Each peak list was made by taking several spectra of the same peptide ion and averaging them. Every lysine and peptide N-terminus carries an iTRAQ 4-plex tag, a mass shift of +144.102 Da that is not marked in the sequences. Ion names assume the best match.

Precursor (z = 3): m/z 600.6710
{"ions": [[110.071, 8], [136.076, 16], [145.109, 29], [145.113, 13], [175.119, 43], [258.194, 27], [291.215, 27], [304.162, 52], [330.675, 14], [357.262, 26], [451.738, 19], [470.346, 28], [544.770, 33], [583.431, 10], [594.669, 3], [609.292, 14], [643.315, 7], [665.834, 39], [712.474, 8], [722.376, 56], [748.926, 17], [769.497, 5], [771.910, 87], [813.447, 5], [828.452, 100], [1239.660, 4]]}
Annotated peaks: y1 +R 175.12, y2 +E 304.16, y5^2+ +RAE 330.68, y7^2+ +LE 451.74, y9^2+ +GE 544.77, y10^2+ +E 609.29, y11^2+ +L 665.83, y12^2+ +I 722.38, y13^2+ +V 771.91, b1 +L 258.19, b2 +V 357.26, b3 +I 470.35, b4 +L 583.43, b5 +E 712.47, b6 +G 769.50, b12^2+ 748.93, b13^2+ +E 813.45, y5-NH3 643.32, prec-H2O^3+ 594.67, cleaved tag 145.11
Proposed sequence: LVILEGELERAEER
Confidence in the match: 99%
Elemental formula: C75[13C]3H134N21[15N]O26 | Residues whose order the peaks leave open: L8-E9, R10-E12

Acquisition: Biological source: Plasmodium falciparum. Dissociation method: HCD.